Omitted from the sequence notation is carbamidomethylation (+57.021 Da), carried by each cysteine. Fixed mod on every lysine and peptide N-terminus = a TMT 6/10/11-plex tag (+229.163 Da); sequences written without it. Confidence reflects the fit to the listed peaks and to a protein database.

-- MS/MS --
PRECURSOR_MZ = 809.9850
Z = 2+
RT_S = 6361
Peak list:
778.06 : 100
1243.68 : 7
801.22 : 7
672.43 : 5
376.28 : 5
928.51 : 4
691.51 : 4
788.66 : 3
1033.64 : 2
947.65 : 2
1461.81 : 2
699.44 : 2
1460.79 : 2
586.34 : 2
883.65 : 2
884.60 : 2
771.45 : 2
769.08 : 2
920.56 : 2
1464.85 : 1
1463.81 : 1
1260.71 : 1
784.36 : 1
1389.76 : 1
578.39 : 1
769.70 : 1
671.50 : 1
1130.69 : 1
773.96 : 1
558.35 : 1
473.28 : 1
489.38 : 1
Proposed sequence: AQQDVIM(ox)VLK (0.90)
Modifications: oxidation on M7 | Calculated mass: 1617.9530 Da | Matched intensity: 17% | Bond coverage: 4 of 9 | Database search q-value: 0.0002 | From protein: Lipopolysaccharide-responsive and beige-like anchor protein (LRBA, P50851) | Protein positions: 2504-2513 | Residues the ladder does not order: A1-D4, I6-V8
Peak assignments:
  376.28 y1+
  489.38 y2+
  947.65 y6+
  672.43 b4+
  771.45 b5+
  1243.68 b9+
  801.22 precursor-H2O++

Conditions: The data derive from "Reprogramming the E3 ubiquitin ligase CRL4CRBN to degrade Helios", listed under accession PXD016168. The sample was taken from Homo sapiens. Recorded for this sample: run type: fraction series; strain: Jurkat; material: cells; health: T-cell acute lymphoblastic leukemia cell line; time: 4 hours; tmt channels: vehicle (DMSO) x3, ALV1 1 µM, ALV2 1 µM; fraction: 9. The proteins underwent trypsin digestion. Recorded with CID fragmentation (instrument: Orbitrap Fusion Lumos). MS2 resolution: low (0.5 m/z tolerance).